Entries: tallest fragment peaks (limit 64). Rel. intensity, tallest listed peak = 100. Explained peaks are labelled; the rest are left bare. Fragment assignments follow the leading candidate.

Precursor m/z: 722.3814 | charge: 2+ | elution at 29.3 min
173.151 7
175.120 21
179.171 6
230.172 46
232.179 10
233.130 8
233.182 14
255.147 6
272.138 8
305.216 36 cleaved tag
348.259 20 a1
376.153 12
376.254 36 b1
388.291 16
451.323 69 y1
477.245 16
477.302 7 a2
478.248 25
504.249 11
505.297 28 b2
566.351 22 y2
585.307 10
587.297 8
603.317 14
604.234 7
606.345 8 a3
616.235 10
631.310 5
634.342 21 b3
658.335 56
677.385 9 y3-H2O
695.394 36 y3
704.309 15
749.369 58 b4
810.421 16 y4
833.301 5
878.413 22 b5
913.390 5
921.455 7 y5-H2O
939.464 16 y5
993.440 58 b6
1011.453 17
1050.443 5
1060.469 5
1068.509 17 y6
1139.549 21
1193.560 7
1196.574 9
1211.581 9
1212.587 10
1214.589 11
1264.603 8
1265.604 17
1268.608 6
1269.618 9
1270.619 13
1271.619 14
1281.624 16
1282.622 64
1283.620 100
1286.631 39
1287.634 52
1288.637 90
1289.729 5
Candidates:
- (tmtpro)-AEEDEDK(tmtpro) - 99%
Modifications: a TMTpro tag on the N-terminus and a TMTpro tag on K7
Theoretical neutral mass: 1442.7386 Da
Precursor mass error: +6.7 ppm
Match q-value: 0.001
Source protein: Palmitoyltransferase ZDHHC5 (Zdhhc5, Q8VDZ4)
Species: Mus musculus

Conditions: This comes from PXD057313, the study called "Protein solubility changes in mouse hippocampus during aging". The sample material stems from Mus musculus. Sample conditions: run type: fraction series; material: hippocampus; fraction: 7. Protease for the digest: trypsin. Spectra were acquired by HCD fragmentation; the instrument was Orbitrap Exploris 480.